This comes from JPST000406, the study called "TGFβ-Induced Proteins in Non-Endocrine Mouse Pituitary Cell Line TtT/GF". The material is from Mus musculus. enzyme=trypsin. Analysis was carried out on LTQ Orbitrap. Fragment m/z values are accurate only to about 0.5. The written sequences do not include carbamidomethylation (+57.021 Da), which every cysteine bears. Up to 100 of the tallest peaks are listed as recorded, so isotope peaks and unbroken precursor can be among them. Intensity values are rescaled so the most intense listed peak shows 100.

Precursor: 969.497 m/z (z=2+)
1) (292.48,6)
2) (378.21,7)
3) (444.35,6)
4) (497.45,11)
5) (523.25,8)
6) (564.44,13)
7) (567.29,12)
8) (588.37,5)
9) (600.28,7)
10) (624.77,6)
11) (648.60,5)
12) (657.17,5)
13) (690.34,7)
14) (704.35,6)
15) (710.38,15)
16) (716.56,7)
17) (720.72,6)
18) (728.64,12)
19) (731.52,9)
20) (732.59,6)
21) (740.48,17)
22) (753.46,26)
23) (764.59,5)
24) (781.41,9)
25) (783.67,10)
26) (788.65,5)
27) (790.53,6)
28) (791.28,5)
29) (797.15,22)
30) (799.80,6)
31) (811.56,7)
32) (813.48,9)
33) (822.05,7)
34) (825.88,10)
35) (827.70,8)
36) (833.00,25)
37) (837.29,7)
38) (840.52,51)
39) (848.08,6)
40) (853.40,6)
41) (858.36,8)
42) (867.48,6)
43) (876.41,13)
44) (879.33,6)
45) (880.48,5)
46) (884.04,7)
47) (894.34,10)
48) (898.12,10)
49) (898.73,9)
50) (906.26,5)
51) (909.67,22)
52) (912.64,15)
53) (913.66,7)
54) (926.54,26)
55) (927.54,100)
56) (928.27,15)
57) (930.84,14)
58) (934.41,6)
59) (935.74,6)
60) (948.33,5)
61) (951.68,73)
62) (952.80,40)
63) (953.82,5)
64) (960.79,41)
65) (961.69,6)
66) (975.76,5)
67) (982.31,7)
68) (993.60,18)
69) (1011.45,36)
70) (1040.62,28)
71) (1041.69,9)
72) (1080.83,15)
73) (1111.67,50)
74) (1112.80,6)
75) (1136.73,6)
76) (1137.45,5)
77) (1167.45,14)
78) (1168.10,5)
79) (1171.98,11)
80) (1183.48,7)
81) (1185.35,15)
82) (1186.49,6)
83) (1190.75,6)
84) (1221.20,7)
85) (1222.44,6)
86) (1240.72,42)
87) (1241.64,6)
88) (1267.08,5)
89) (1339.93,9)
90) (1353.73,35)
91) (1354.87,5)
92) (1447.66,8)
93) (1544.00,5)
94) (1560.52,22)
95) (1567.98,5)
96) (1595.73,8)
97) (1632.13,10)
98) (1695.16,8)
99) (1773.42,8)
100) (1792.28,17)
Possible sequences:
#1 VSSPTLLEALSSDFLACK - secure
Intensity explained: 37% | Bond coverage: 10 of 17 | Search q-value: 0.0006 | Taxon: Mus musculus
Fragment matches:
y8 927.54
y7 840.52
y10 1111.67
y11 1240.72
precursor-H2O++ 960.79
y12 1353.73
y9 1040.62
y6 753.46
y15++ 833.00
b10-H2O 993.60
b6-H2O 567.29
b9 898.73
y9 13C 1041.69
b8 827.70
y3 378.21
y10 13C 1112.80
y11 13C 1241.64
a5 444.35
y12 13C 1354.87
y14 1567.98